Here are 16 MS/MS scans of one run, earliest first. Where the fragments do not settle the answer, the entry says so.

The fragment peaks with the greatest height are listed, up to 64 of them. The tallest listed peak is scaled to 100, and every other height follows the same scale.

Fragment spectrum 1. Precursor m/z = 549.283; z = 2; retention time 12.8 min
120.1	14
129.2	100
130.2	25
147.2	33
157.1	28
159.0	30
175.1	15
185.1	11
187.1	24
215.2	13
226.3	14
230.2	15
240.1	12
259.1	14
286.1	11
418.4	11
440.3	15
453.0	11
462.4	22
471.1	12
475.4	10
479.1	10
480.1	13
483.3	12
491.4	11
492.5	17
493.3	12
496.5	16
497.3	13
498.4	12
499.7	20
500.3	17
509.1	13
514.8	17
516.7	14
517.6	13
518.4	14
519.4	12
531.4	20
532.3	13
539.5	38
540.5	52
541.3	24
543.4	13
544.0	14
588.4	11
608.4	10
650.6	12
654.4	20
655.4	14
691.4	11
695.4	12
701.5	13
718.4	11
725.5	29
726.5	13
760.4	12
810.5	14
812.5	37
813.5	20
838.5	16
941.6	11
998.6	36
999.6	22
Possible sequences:
- VGESADVH[+57.0215]VK	0.75
Ions assigned: 129.2: a2 | 540.5: prec-H2O^2+ | 812.5: y7 | 998.6: y9 | 147.2: y1 | 725.5: y6 | 157.1: b2 | 999.6: y9 M+1 | 813.5: y7 M+1 | 654.4: y5 | 440.3: y3 | 726.5: y6 M+1 | 941.6: y8 | 286.1: b3

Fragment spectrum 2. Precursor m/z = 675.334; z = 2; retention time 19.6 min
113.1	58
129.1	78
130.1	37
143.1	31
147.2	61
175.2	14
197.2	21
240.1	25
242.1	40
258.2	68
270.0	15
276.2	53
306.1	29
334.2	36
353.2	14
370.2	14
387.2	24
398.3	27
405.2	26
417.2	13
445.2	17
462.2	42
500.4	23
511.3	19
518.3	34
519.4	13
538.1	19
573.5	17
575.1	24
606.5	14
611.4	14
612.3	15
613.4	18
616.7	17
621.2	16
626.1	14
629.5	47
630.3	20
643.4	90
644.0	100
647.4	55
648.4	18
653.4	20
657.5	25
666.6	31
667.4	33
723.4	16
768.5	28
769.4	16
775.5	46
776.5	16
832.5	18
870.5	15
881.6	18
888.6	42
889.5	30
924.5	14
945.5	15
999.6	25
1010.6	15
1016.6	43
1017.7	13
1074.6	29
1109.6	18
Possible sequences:
- [+57.0215]-M[+15.9949]EQLKEIEEK	0.90
PTMs: carbamidomethylation on the N-terminus and oxidation on M1 | Backbone bonds with an ion: 9 of 9 | Order not shown by the fragments: none
Ions assigned: 129.1: y1-H2O | 147.2: y1 | 647.4: y5 | 276.2: y2 | 775.5: y6 | 1016.6: y8 | 462.2: b3 | 888.6: y7 | 334.2: b2 | 518.3: y4 | 666.6: prec-H2O^2+ | 889.5: y7 M+1 | 306.1: a2 | 1074.6: b8 | 405.2: y3 | 999.6: y8-NH3 | 387.2: y3-H2O | 832.5: b6 | 648.4: y5 M+1 | 445.2: b3-NH3 | 573.5: y9^2+ | 776.5: y6 M+1 | 870.5: y7-H2O | 945.5: b7 | 519.4: y4 M+1 | 1017.7: y8 M+1

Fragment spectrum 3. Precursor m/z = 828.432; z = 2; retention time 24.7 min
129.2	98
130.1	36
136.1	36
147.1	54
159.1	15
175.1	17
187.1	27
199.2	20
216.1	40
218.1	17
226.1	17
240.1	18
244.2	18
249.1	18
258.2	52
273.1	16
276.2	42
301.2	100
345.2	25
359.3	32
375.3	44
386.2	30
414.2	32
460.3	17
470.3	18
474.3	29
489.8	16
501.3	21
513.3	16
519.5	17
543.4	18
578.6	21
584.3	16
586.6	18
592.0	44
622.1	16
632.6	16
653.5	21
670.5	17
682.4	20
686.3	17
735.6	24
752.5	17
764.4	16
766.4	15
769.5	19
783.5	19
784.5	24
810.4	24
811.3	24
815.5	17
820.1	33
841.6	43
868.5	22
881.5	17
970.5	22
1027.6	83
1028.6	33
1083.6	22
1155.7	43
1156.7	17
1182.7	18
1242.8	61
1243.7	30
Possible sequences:
- DANISKGEGPNVVVEK	0.99
PTMs: none | Backbone bonds with an ion: 13 of 15 | Source protein: Rho GDP-dissociation inhibitor 3 (A0A913X887) | Order not shown by the fragments: D1-A2, P10-N11
Ions assigned: 301.2: b3 | 129.2: y1-H2O | 1027.6: y10 | 1242.8: y12 | 147.1: y1 | 258.2: y2-H2O | 592.0: b12^2+ | 375.3: y3 | 1155.7: y11 | 841.6: y8 | 276.2: y2 | 1028.6: y10 M+1 | 414.2: b4 | 386.2: a4 | 1243.7: y12 M+1 | 474.3: y4 | 187.1: b2 | 784.5: y7 | 735.6: y14^2+ | 970.5: y9 | 1083.6: b11 | 578.6: y11^2+ | 501.3: b5 | 1182.7: b12 | 670.5: y6-NH3 | 1156.7: y11 M+1 | 686.3: b7 | 815.5: b8 | 273.1: a3 | 622.1: y12^2+ | 159.1: a2 | 766.4: y7-H2O

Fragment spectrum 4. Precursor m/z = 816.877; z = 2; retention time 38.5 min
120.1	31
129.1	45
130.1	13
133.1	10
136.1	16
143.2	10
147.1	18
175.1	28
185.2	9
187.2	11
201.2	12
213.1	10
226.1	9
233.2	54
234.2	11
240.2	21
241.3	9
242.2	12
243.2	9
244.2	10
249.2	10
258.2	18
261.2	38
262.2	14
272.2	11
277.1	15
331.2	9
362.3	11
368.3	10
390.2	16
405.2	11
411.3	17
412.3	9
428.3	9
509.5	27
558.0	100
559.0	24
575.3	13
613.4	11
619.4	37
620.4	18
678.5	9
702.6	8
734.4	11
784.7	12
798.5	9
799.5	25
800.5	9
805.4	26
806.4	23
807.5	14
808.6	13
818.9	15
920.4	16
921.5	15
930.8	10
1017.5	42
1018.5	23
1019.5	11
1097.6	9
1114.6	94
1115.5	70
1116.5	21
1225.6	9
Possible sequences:
- LFEQPPDADGC[+57.0215]INR via the M+1 peak	0.99
PTMs: carbamidomethylation on C11 | Backbone bonds with an ion: 9 of 13 | Order not shown by the fragments: L1-F2, G10-N13
Ions assigned: 558.0: y10^2+ | 1114.6: y10 | 1115.5: y10 M+1 | 233.2: a2 | 1017.5: y9 | 261.2: b2 | 619.4: y5 | 120.1: immonium F | 175.1: y1 | 509.5: y9^2+ | 805.4: y7 | 799.5: a7 | 1018.5: y9 M+1 | 620.4: y5 M+1 | 390.2: b3 | 920.4: y8 | 734.4: y6 | 272.2: y2-NH3 | 362.3: a3

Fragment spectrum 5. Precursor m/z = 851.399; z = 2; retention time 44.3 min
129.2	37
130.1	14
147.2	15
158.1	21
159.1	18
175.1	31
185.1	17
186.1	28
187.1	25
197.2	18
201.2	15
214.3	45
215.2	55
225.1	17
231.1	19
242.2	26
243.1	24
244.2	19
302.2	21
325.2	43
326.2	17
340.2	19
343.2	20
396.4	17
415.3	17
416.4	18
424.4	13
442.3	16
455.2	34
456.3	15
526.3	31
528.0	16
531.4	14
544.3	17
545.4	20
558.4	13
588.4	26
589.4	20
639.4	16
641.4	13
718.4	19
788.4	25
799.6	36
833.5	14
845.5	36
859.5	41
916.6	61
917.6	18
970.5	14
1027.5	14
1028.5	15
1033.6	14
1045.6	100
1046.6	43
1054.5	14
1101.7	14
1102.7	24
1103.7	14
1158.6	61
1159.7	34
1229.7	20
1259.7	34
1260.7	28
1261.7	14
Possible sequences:
- ELDDALEANE[+57.0215]ELQR	0.60
- ELDDALE[+57.0215]ANEELQR	0.10
The doubt is over which residue is modified.
Ions assigned (best match): 1045.6: y8 | 916.6: y7 | 1158.6: y9 | 215.2: a2 | 1046.6: y8 M+1 | 845.5: y6 | 1159.7: y9 M+1 | 455.2: b4-H2O | 526.3: b5-H2O | 175.1: y1 | 243.1: b2 | 1229.7: y10 | 545.4: y4 | 340.2: b3-H2O | 416.4: y3 | 917.6: y7 M+1 | 225.1: b2-H2O | 544.3: b5 | 639.4: b6-H2O | 1028.5: y8-NH3

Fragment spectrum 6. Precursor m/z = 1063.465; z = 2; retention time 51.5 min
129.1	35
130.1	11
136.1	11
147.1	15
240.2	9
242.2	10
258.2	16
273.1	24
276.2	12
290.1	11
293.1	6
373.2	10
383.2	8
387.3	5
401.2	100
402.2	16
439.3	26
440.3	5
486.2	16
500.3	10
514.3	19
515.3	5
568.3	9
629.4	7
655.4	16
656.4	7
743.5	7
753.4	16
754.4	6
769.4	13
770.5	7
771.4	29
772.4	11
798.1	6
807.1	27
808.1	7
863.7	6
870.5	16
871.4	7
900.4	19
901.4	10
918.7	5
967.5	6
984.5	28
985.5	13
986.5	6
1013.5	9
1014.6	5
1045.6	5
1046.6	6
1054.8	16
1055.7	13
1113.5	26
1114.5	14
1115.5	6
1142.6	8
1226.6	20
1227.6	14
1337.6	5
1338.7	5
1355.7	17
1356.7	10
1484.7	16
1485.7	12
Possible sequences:
- C[+39.9949]EQIKEELENTNSEYEK	0.75
Ions assigned: 401.2: b3 | 129.1: y1-H2O | 771.4: b6 | 984.5: y8 | 807.1: y13^2+ | 439.3: y3 | 1113.5: y9 | 273.1: b2 | 1226.6: y10 | 900.4: b7 | 514.3: b4 | 1355.7: y11 | 402.2: b3 M+1 | 1054.8: prec-H2O^2+ | 870.5: y7 | 753.4: b6-H2O | 655.4: y5 | 258.2: y2-H2O | 1484.7: y12 | 486.2: a4 | 147.1: y1 | 1227.6: y10 M+1 | 1114.5: y9 M+1 | 985.5: y8 M+1 | 769.4: y6 | 1485.7: y12 M+1 | 276.2: y2 | 772.4: b6 M+1 | 136.1: immonium Y | 1356.7: y11 M+1 | 901.4: b7 M+1 | 373.2: a3 | 568.3: y4 | 1013.5: b8 | 383.2: b3-H2O | 1142.6: b9 | 871.4: y7 M+1 | 656.4: y5 M+1 | 770.5: y6 M+1 | 743.5: a6 | 863.7: y14^2+ | 798.1: y13-H2O^2+ | 967.5: y8-NH3 | 918.7: y15-H2O^2+ | 440.3: y3 M+1 | 515.3: b4 M+1 | 1338.7: y11-NH3 | 1337.6: y11-H2O | 1014.6: b8 M+1

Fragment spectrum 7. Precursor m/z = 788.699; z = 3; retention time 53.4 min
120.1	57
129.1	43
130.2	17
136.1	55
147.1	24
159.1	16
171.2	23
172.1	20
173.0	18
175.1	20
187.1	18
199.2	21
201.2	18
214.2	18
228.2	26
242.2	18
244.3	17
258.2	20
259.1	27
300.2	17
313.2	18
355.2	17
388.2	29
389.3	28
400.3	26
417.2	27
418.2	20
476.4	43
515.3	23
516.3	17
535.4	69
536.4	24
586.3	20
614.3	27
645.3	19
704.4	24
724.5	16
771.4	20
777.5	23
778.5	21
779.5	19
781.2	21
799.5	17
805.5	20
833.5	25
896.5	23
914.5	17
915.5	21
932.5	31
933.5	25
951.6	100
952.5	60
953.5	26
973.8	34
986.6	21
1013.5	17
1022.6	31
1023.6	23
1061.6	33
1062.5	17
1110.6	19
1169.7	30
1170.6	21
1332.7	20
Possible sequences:
- DGTGSPTSNDVYFAPGFDPYKK via the M+1 peak	0.90
PTMs: none | Backbone bonds with an ion: 9 of 21 | Source protein: WSC domain-containing protein (A0A913WX31) | Order not shown by the fragments: D1-S5, T7-D10, P15-D18, P19-K21
Ions assigned: 951.6: y8 | 535.4: y4 | 952.5: y8 M+1 | 120.1: immonium F | 136.1: immonium Y | 129.1: y1-H2O | 476.4: y8^2+ | 973.8: y17^2+ | 1022.6: y9 | 932.5: b10 | 1169.7: y10 | 147.1: y1 | 536.4: y4 M+1 | 515.3: b6 | 1023.6: y9 M+1 | 1170.6: y10 M+1 | 258.2: b6^2+ or y2-NH3 | 1332.7: y11 | 313.2: b4-H2O | 1013.5: b11-H2O

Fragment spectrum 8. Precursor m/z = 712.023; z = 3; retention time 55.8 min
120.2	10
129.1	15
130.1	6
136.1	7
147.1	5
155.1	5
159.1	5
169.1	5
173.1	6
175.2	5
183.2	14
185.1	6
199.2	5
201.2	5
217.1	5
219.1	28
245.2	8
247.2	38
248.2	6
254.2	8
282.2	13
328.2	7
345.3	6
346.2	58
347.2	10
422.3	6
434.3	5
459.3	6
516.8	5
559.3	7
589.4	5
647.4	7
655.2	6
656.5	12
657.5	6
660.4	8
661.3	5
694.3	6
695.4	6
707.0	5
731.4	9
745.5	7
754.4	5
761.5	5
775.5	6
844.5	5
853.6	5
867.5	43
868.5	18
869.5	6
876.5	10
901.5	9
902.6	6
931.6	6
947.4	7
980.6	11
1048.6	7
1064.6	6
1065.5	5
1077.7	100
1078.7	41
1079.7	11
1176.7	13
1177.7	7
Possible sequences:
- ETTPVSELEVTATDTGGLQGK via the M+1 peak	0.90
PTMs: none | Backbone bonds with an ion: 7 of 20 | Source protein: Uncharacterized protein (A0A913X787) | Order not shown by the fragments: E1-V10, G16-G20
Ions assigned: 129.1: y1-H2O | 876.5: y9 | 901.5: y18^2+ or b18^2+ | 660.4: y7 | 947.4: y10 | 559.3: y6 | 1048.6: y11 | 775.5: y8 | 147.1: y1

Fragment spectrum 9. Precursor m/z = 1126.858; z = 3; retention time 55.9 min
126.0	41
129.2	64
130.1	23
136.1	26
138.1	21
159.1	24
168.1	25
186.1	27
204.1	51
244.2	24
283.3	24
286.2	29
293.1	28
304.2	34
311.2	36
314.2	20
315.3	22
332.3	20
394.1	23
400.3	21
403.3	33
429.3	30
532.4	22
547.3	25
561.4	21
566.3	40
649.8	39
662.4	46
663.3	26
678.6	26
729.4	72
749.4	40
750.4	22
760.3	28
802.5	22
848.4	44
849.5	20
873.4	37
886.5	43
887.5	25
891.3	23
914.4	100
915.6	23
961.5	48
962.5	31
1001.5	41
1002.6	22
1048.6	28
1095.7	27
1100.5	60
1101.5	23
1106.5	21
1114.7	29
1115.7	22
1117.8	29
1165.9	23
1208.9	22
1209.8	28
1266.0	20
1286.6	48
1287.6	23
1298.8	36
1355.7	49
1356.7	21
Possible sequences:
- VGDKFDWISGSGSTSSYFTGPSIDHSTGTAQGK via the M+1 peak	0.99
PTMs: none | Backbone bonds with an ion: 17 of 32 | Source protein: MAM and LDL-receptor class A domain-containing protein 1-like (A0A913XHN7) | Order not shown by the fragments: V1-K4, D6-W7, G10-Y17, F18-T19, P21-S22, G28-T29, G32-K33
Ions assigned: 129.2: a2 or y1-H2O | 204.1: y2 | 1355.7: y14 | 961.5: b8 or b18^2+ | 662.4: y7 | 848.4: b7 | 886.5: y9 | 1001.5: y10 | 749.4: y8 | 1298.8: y13 | 403.3: y4 | 1114.7: y11 | 1048.6: b9 | 186.1: y2-H2O | 678.6: y14^2+ | 663.3: y7 M+1 | 136.1: immonium Y | 887.5: y9 M+1 | 547.3: b5 | 159.1: immonium W | 244.2: a3 | 1165.9: y24^2+ | 802.5: y16^2+ | 750.4: y8 M+1 | 1208.9: y25^2+ | 1002.6: y10 M+1 | 1115.7: y11 M+1 | 315.3: y3-NH3 | 400.3: b4 | 1356.7: y14 M+1 | 561.4: y6 | 314.2: y3-H2O | 849.5: b7 M+1 | 1266.0: y26^2+ | 332.3: y3

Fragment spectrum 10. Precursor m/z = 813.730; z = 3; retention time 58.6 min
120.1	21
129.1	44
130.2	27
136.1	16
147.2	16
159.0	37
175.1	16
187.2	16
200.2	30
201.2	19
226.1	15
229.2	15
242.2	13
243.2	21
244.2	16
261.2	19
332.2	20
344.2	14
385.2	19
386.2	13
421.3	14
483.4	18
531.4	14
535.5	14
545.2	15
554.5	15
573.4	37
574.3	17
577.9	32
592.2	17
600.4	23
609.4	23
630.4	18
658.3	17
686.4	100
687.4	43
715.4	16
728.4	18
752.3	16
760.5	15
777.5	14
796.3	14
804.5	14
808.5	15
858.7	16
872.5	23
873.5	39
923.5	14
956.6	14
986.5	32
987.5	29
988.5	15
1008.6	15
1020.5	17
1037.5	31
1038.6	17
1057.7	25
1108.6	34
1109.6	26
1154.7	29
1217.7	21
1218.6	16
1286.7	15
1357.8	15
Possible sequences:
- HGAPPLIWDTELANDAQNYANK via the M+1 peak	0.99
PTMs: none | Backbone bonds with an ion: 11 of 21 | Source protein: SCP domain-containing protein (A0A913XXE3) | Order not shown by the fragments: H1-L6, D9-E11, A16-Y19
Ions assigned: 686.4: b7 | 129.1: y1-H2O | 687.4: b7 M+1 | 573.4: b6 | 159.0: immonium W | 1108.6: y10 | 1037.5: y9 | 1109.6: y10 M+1 | 872.5: b8 | 600.4: b11-H2O^2+ | 609.4: y5 or b11^2+ | 1217.7: b11 | 243.2: y2-H2O | 332.2: y3 | 261.2: y2 | 1020.5: y9-NH3 | 574.3: b6 M+1 | 1218.6: b11 M+1 | 136.1: immonium Y | 147.2: y1 | 808.5: y7 | 923.5: y8

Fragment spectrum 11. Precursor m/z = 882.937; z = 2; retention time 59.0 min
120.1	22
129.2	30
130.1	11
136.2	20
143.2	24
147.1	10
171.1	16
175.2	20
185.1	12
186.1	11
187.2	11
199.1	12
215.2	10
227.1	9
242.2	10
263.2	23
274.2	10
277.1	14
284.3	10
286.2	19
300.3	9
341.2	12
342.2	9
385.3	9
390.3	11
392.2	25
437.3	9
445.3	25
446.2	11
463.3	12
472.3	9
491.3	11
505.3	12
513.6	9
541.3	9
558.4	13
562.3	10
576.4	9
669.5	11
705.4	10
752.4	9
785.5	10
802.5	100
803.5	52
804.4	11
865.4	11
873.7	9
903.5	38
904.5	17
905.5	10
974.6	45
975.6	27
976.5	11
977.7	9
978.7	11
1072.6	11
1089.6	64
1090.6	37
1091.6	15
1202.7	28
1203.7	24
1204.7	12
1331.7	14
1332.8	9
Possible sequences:
- AVDM[+15.9949]ELDATPFLGNVR via the M+1 peak	0.99
PTMs: oxidation on M4 | Backbone bonds with an ion: 13 of 15 | Source protein: Peroxiredoxin-5 (A0A913WR39) | Order not shown by the fragments: A1-V2, G13-N14
Ions assigned: 802.5: y7 | 1089.6: y10 | 803.5: y7 M+1 | 974.6: y9 | 903.5: y8 | 1090.6: y10 M+1 | 1202.7: y11 | 975.6: y9 M+1 | 445.3: y4 | 1203.7: y11 M+1 | 143.2: a2 | 120.1: immonium F | 175.2: y1 | 286.2: b3 | 904.5: y8 M+1 | 171.1: b2 | 1331.7: y12 | 558.4: y5 | 1072.6: y10-NH3 | 785.5: y7-NH3 | 562.3: b5 | 274.2: y2 | 705.4: y6 | 541.3: y5-NH3 | 873.7: prec-H2O^2+ | 1332.8: y12 M+1

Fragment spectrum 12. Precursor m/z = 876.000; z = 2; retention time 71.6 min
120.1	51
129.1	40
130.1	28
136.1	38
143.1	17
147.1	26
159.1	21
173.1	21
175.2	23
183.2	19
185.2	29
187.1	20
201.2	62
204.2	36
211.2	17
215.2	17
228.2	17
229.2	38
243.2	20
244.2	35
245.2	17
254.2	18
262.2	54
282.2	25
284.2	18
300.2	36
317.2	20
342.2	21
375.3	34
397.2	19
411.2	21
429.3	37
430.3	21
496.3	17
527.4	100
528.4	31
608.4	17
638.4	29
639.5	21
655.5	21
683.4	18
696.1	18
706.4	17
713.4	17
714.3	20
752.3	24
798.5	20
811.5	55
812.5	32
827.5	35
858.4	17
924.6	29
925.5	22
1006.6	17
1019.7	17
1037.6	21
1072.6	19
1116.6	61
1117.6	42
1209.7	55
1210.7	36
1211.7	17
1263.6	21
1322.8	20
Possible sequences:
- EAVEIGN[+0.9840]LLGVQPLIGK	0.98
PTMs: deamidation on N7 | Backbone bonds with an ion: 13 of 16 | Order not shown by the fragments: E1-A2, G6-N7, G10-V11
Ions assigned: 527.4: y5 | 201.2: b2 | 811.5: y8 | 1209.7: y12 | 129.1: y1-H2O | 429.3: b4 | 300.2: b3 | 1210.7: y12 M+1 | 204.2: y2 | 827.5: b8 | 812.5: y8 M+1 | 528.4: y5 M+1 | 638.4: y6-NH3 | 924.6: y9 | 147.1: y1 | 282.2: b3-H2O | 925.5: y9 M+1 | 1037.6: y10 | 411.2: b4-H2O | 655.5: y6 | 430.3: y4 | 173.1: a2 | 317.2: y3 | 1322.8: y13 | 187.1: y2-NH3 | 714.3: b7 | 183.2: b2-H2O | 1019.7: y10-H2O

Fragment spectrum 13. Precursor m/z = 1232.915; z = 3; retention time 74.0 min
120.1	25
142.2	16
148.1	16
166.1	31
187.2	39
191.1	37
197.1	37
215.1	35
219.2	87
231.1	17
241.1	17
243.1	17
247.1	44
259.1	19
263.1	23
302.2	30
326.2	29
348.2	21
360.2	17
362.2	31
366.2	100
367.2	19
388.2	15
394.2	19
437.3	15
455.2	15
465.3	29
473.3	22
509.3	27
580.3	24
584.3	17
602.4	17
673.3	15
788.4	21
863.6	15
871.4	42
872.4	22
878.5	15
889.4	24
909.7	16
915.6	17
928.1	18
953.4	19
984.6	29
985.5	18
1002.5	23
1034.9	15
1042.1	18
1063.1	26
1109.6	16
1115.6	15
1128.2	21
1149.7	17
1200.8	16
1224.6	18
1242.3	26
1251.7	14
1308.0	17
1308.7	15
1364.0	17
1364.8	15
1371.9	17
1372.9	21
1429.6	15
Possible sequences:
- LTEEEADTILEGHEDVAKGSVNYNQLIDFVM[+15.9949]AE via the M+1 peak	0.85
PTMs: oxidation on M31 | Backbone bonds with an ion: 15 of 32 | Source protein: EF-hand domain-containing protein (A0A913X7K1) | Order not shown by the fragments: L1-T2, E11-S20, V21-N24, L26-F29
Ions assigned: 366.2: y3 | 219.2: y2 | 871.4: b8-H2O | 187.2: a2 | 197.1: b2-H2O | 215.1: b2 | 326.2: b3-H2O | 465.3: y4 | 1063.1: b20^2+ | 1242.3: b23-H2O^2+ | 120.1: immonium F | 889.4: b8 | 1002.5: b9 | 473.3: b4 | 872.4: b8-H2O M+1 | 348.2: y3-H2O | 788.4: b7 | 367.2: y3 M+1 | 953.4: y8 | 602.4: b5 | 1308.0: b24^2+ | 584.3: b5-H2O | 148.1: y1 | 455.2: b4-H2O | 673.3: b6 | 1115.6: b10

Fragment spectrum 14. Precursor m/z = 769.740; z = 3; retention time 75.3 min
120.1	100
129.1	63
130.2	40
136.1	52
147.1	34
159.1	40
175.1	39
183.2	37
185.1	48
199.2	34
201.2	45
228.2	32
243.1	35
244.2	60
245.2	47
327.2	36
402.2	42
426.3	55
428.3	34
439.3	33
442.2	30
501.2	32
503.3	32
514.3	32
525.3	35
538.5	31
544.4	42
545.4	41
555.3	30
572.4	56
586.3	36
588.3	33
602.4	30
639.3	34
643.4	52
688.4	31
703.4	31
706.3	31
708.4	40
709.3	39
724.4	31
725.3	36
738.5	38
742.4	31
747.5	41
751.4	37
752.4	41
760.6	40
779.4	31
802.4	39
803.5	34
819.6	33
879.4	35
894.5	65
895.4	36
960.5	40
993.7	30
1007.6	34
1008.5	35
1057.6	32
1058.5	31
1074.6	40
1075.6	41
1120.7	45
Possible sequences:
- ETLNH[+57.0215]NIVAAINSAAEVWGIK	0.45
- [+57.0215]-ETLNHNIVAAINSAAEVWGIK	0.10
The doubt is over which residue is modified.
Ions assigned (best match): 129.1: y1-H2O | 1120.7: b10 | 960.5: y9 | 1074.6: y10 | 159.1: immonium W | 802.4: y7 | 879.4: b7 | 147.1: y1 | 503.3: y4 | 602.4: y5

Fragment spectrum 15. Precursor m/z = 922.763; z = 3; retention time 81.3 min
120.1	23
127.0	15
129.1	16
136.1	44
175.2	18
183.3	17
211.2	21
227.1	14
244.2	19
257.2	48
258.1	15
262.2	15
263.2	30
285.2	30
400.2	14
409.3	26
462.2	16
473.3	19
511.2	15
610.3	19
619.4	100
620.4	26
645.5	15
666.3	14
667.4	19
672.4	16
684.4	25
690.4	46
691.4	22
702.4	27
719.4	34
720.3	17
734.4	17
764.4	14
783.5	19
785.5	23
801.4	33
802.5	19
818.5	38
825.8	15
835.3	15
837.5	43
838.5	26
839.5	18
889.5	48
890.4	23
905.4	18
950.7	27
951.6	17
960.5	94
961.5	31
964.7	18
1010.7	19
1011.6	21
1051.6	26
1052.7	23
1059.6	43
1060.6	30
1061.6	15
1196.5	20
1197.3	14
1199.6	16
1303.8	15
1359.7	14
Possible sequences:
- [+57.0215]-NLDSGTGVYAGDEESYTLFAPLFDK	0.65
Ions assigned: 619.4: y5 | 257.2: a2 | 690.4: y6 | 136.1: immonium Y | 837.5: y7 | 801.4: b8 | 285.2: b2 | 950.7: y8 | 702.4: b7 | 1051.6: y9 | 620.4: y5 M+1 | 409.3: y3 | 838.5: y7 M+1 | 684.4: b7-H2O | 120.1: immonium F | 691.4: y6 M+1 | 783.5: b8-H2O | 802.5: b8 M+1 | 244.2: y2-H2O or b4^2+ | 951.6: y8 M+1 | 672.4: y6-H2O | 129.1: y1-H2O | 262.2: y2 | 645.5: b6 | 400.2: b3

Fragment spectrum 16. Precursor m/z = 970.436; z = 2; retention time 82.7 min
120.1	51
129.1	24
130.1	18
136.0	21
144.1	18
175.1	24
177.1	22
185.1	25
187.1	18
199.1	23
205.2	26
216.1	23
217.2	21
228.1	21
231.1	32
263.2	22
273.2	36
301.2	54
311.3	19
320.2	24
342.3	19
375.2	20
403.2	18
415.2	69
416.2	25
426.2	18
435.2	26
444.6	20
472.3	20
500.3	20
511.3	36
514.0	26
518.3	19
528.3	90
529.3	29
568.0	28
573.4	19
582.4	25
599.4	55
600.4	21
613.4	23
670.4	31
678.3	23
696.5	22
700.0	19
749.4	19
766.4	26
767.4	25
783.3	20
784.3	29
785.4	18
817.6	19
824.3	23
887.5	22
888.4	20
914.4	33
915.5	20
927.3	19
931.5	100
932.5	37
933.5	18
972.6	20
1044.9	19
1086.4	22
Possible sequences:
- [+57.0215]-NENLAANFLLSQGFDDD	0.75
Ions assigned: 931.5: b8 | 528.3: b4 | 415.2: b3 | 599.4: b5 | 301.2: b2 | 120.1: immonium F | 932.5: b8 M+1 | 273.2: a2 | 511.3: y4 | 914.4: b8-NH3 | 231.1: y2-H2O | 670.4: b6 | 529.3: b4 M+1 | 784.3: b7 | 766.4: b7-H2O or y7-NH3 | 582.4: b5-NH3 | 416.2: b3 M+1 | 678.3: y6-H2O | 696.5: y6 | 600.4: b5 M+1 | 500.3: a4 | 783.3: y7 | 915.5: b8-NH3 M+1 | 785.4: b7 M+1 | 144.1: a1

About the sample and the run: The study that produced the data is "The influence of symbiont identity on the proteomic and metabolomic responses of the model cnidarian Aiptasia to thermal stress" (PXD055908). Sample origin: Exaiptasia diaphana. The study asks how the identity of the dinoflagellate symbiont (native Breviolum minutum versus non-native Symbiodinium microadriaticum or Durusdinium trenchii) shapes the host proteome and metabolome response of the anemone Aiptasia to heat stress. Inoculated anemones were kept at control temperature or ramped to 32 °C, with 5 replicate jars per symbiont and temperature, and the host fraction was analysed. Experimental condition: material: host tissue fraction (symbionts removed). The enzyme used for digestion was trypsin. Instrument = Orbitrap Fusion Lumos; fragmentation = HCD. MS2 resolution: low (0.5 m/z tolerance).